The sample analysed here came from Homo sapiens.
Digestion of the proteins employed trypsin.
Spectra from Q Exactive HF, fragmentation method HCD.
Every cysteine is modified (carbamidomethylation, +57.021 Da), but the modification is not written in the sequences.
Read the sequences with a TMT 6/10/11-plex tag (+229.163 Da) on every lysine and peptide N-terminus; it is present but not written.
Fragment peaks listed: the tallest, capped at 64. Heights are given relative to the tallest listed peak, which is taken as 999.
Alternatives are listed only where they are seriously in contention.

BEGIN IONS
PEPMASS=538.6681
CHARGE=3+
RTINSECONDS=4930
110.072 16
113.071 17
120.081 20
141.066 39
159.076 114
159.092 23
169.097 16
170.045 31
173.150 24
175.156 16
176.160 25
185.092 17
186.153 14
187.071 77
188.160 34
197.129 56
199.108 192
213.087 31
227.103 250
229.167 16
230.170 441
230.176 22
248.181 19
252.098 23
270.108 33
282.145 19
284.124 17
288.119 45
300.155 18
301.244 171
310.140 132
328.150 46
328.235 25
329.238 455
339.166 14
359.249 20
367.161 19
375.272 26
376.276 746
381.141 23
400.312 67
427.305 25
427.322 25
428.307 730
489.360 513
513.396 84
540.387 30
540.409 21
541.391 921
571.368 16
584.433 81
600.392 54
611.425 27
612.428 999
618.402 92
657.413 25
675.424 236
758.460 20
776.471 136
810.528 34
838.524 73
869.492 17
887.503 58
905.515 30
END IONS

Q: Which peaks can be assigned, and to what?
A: {"y1 +K": 376.276, "y2 +L": 489.360, "y3 +E": 618.402, "y4 +G": 675.424, "y5 +T": 776.471, "y6 +E": 905.515, "b1 +V": 329.238, "b2 +V": 428.307, "b3 +L": 541.391, "b4 +A": 612.428, "b6 +PE": 838.524, "y1-NH3": 359.249, "y3-H2O": 600.392, "y4-H2O": 657.413, "y5-H2O": 758.460, "y6-H2O": 887.503, "a1": 301.244, "a2": 400.312, "a3": 513.396, "a4": 584.433, "a6": 810.528, "int TG-H2O": 141.066, "int TG": 159.076, "int AP": 169.097, "int GE": 187.071, "int PE-CO": 199.108, "int PE": 227.103, "int ETG-H2O": 270.108, "int GEL-H2O": 282.145, "int ETG": 288.119, "int GEL": 300.155, "int PET-H2O": 310.140, "int PET": 328.150, "whole tag": 230.170}

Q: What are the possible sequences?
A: {"VVLAPETGELK": 0.99}